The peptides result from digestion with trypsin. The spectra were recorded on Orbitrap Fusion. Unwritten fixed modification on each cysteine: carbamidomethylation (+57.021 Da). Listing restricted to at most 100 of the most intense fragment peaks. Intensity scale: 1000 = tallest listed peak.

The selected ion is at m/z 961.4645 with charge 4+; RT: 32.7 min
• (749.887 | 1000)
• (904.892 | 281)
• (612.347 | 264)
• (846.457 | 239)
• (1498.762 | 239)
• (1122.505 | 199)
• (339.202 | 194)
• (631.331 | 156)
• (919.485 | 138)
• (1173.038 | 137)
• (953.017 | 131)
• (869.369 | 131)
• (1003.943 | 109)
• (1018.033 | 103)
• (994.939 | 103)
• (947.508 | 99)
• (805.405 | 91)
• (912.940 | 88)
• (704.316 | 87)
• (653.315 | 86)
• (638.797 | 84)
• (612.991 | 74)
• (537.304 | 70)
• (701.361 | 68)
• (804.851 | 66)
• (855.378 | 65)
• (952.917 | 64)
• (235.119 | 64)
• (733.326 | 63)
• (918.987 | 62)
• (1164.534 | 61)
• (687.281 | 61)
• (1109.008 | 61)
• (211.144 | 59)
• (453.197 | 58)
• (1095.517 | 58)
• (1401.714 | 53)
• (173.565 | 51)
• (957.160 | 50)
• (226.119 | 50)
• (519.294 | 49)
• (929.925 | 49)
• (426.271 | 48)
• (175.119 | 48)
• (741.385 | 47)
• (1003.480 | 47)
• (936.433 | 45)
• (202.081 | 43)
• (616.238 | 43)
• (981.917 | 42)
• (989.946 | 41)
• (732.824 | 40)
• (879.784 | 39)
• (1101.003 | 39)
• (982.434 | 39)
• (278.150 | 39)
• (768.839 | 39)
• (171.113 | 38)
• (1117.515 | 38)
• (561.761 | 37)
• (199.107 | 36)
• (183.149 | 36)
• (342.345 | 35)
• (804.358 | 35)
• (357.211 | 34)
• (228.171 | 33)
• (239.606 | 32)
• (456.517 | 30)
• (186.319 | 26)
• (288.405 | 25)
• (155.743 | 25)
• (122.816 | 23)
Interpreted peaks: 749.887 y14 2+, 904.892 b17 2+, 612.347 y6, 846.457 y8, 1498.762 y14, 1122.505 b9, 339.202 internal PLQ, 1173.038 b22 2+, 869.369 b16 2+, 1003.943 b19 2+, 1018.033 y19 2+, 994.939 b19-H2O 2+, 947.508 y9, 805.405 y15-NH3 2+, 704.316 b12 2+, 653.315 internal PPEEVT, 638.797 b11 2+, 612.991 y17 3+, 537.304 internal PTPLQ, 701.361 y13 2+, 804.851 b15 2+, 235.119 internal PH, 733.326 b13 2+ isotope, 918.987 y17 2+, 1164.534 b22-NH3 2+, 1109.008 b21 2+, 211.144 internal PL, 453.197 internal PPEE, 1401.714 y13, 226.119 internal PQ, 175.119 y1, 936.433 b8, 202.081 b2, 732.824 b13 2+, 171.113 internal PT-CO, 561.761 b9 2+, 199.107 internal PT, 183.149 internal PL-CO
Candidates:
#1 SNPQHRESWPGMGSGEAPTPLQPPEEVTPHPATPAR [90%]
Modified residues: none
Formula: C166H252N50O54S
Share of listed intensity explained: 72%
Bonds covered: 17 of 35
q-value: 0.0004
Source protein: Kinesin-like protein KIF1C (KIF1C, O43896)
Residues: 983-1018
Protein's organism: Homo sapiens
Order taken from the database: S1-N2, P3-S8, P10-G11, S14-G15, P18-T19, P20-L21, P24-V27, P29-H30, P31-A35